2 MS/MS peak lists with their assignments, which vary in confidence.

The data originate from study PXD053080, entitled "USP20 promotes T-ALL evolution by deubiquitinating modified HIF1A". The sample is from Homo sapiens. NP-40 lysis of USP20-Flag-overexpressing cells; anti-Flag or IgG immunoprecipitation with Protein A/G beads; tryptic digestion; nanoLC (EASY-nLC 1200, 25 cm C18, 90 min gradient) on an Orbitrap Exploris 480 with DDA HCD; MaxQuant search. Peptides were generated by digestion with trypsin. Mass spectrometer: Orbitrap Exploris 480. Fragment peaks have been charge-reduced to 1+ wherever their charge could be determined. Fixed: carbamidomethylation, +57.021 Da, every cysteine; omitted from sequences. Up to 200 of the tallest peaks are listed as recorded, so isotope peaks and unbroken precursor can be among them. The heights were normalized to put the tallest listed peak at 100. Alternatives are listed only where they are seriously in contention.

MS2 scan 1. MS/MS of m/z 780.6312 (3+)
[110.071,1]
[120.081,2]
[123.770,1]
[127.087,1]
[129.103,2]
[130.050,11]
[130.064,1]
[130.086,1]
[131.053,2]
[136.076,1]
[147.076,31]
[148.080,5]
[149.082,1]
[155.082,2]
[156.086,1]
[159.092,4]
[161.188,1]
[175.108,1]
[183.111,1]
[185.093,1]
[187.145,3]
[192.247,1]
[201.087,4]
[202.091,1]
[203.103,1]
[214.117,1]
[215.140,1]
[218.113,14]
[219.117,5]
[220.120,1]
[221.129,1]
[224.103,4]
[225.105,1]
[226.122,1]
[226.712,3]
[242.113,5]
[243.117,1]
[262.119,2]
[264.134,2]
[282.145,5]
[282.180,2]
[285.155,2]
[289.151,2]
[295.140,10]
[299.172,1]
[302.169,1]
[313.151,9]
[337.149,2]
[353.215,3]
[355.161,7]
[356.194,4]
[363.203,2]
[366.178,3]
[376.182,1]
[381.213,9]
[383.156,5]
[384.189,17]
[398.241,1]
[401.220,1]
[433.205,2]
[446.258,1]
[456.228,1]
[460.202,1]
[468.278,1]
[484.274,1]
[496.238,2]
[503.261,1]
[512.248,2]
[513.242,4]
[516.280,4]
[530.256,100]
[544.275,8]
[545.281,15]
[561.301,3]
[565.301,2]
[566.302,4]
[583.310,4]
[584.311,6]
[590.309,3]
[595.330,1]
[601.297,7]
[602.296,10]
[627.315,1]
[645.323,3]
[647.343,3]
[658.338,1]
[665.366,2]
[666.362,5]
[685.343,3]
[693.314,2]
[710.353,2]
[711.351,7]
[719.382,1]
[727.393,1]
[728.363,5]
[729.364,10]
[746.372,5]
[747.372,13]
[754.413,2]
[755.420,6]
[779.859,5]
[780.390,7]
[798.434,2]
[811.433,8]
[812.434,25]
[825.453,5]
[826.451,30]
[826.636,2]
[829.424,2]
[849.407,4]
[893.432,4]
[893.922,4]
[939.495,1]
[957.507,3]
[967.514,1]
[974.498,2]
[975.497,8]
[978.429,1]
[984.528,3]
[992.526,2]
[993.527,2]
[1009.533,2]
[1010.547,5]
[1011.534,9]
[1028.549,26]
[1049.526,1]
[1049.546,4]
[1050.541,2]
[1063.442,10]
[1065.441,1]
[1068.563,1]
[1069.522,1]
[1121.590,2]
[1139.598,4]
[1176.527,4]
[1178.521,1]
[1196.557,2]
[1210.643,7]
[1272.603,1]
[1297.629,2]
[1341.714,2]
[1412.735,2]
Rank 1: unidentified

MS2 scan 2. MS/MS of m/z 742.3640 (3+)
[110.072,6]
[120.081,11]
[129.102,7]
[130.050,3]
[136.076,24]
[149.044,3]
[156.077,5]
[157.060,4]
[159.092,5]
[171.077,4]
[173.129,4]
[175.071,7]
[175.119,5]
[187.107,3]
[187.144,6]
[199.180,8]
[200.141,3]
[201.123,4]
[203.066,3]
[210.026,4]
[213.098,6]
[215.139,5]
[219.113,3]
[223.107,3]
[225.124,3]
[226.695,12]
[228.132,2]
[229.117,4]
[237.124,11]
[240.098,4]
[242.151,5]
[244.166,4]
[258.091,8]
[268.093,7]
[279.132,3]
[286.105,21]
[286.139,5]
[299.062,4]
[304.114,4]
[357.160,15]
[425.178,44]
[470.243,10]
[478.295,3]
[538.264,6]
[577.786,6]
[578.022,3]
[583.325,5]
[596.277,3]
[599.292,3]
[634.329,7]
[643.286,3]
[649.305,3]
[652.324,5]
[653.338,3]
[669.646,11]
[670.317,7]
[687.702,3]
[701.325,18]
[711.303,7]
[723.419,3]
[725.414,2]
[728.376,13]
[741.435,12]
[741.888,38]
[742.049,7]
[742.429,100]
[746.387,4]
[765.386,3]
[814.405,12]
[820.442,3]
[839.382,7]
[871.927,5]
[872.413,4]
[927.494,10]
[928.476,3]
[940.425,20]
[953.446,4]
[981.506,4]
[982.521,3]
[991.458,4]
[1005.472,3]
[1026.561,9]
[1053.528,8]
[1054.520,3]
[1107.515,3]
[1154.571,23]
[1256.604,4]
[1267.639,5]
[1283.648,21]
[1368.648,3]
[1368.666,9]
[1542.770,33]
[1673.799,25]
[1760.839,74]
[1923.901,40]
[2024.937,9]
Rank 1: unknown